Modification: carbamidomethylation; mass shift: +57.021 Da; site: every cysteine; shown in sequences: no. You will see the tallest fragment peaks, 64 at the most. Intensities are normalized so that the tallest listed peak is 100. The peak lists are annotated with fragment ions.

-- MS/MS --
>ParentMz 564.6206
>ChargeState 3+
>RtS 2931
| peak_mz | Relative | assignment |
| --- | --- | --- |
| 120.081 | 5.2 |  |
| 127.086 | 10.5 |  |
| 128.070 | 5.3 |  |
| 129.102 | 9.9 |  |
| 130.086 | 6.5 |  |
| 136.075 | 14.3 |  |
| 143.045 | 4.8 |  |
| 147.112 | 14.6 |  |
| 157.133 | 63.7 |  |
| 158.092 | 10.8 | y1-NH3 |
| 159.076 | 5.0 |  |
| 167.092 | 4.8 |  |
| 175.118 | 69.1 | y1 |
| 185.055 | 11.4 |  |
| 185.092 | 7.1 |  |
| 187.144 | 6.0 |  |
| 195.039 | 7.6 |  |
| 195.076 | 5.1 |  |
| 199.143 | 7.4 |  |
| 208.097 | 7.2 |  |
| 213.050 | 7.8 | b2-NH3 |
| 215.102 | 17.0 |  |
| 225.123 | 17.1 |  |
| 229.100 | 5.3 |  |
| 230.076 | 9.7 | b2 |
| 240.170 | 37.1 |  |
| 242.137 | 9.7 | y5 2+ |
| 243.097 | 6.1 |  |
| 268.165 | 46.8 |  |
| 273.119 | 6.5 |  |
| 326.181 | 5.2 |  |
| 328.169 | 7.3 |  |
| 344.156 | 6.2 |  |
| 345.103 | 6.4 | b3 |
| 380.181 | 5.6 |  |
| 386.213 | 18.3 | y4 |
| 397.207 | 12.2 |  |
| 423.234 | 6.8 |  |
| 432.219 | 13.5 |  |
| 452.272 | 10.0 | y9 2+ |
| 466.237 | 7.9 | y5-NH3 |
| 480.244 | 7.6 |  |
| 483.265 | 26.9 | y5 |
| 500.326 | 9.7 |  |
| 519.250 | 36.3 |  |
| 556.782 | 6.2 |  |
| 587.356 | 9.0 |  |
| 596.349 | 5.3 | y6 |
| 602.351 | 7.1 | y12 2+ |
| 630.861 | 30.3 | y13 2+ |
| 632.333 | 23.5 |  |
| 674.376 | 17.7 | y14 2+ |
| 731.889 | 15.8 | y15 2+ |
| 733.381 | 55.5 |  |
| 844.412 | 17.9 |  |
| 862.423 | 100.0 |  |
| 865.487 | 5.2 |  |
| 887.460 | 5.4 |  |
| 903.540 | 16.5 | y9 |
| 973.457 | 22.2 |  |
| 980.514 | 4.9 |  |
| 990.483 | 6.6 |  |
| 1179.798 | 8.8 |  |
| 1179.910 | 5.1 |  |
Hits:
1. DNDSGGSRPPLLPPGGR, confident
Modified residues: none
Theoretical neutral mass: 1690.8387 Da
Precursor error: +0.8 ppm
Matched intensity: 27%
Bond coverage: 9 of 16
Protein's organism: Homo sapiens
Observed mass: 1690.840 Da
Order not shown by the fragments: D1-N2, G6-R8, P9-L11, P14-G16

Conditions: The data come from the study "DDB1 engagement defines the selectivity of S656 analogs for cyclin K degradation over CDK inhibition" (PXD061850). Sample species: Homo sapiens. Experimental condition: strain: OCI-AML5; material: cells. The sample was digested using trypsin. Instrument used: Q Exactive HF. Fragmentation used: HCD.